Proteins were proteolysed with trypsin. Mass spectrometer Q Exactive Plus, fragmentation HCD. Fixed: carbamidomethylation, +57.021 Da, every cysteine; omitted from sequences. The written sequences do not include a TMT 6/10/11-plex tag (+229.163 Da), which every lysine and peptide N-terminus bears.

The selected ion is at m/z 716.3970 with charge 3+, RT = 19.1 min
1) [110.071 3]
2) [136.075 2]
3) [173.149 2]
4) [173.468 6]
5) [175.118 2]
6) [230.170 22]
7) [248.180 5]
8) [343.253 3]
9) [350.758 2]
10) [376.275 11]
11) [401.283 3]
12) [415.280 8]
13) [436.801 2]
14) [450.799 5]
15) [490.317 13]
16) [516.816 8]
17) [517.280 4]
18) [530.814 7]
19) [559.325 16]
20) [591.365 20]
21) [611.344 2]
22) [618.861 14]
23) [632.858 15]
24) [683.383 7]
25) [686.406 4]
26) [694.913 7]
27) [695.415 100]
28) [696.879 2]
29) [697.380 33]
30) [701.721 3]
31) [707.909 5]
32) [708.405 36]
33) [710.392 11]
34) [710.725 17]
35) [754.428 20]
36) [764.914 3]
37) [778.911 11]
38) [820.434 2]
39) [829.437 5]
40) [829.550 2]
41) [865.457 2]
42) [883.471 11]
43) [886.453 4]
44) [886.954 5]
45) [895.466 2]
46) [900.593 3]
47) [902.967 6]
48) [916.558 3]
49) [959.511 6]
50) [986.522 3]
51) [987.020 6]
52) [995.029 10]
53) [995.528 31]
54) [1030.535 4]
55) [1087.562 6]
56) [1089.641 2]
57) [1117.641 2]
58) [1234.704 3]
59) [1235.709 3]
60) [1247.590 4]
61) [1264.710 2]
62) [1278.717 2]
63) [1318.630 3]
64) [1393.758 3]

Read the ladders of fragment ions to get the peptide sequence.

The precursor m/z of 716.3970 at charge 3+ translates to a neutral mass of 2146.169 Da.

y ions: C-terminus first, starting mass water plus a proton (19.018):
y1 376.275: +357.257 = K(+229.16)
y2 490.317: +114.042 = N
y3 591.365: +101.048 = T
y4 754.428: +163.063 = Y
y5 883.471: +129.043 = E
y6 1030.535: +147.064 = F
y7 1087.562: +57.027 = G
y8 1247.590: +160.028 = C(+57.02)
y9 1318.630: +71.040 = A
Gap from the last y ion to MH+: 828.55 = a gap, not read here

From a start of one proton (1.007), the b ions read from the N-terminal end:
b1 343.253: +342.246 = L/I with the terminal +229.16
b3 829.550: +486.297 = a gap, perhaps E + K(+229.16)
b4 900.593: +71.043 = A
b6 1117.641: +217.048 = a gap, perhaps C(+57.02) + G
b7 1264.710: +147.069 = F
b8 1393.758: +129.048 = E

The steps fix L(486.297 Da)ACGFEYTNK, where a mass stands for residues that they leave open. Any L could be I.

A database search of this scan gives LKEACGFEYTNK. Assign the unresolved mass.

- K[+229.1629]E: calculated 486.300, observed 486.297
The whole peptide comes to 2146.170 Da, against 2146.169 measured.

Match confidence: 99%
Fragment assignments: 697.380 b8²⁺, 230.170 intact tag, 591.365 y3, 754.428 y4, 710.725 parent-NH3³⁺, 559.325 b6²⁺, 632.858 b7²⁺, 490.317 y2, 883.471 y5, 376.275 y1, 778.911 b9²⁺, 710.392 parent-H2O³⁺, 415.280 b3²⁺, 530.814 b5²⁺, 902.967 y11²⁺, 1087.562 y7, 450.799 b4²⁺, 829.437 b10²⁺, 886.954 b11²⁺ iso1, 1030.535 y6, 1247.590 y8, 886.453 b11²⁺, 1393.758 b8, 343.253 b1, 1318.630 y9, 900.593 b4, 829.550 b3, 136.075 imm Y, 1117.641 b6, 1089.641 a6, 350.758 b2²⁺, 865.457 y5-H2O, 820.434 b10-H2O²⁺, 1264.710 b7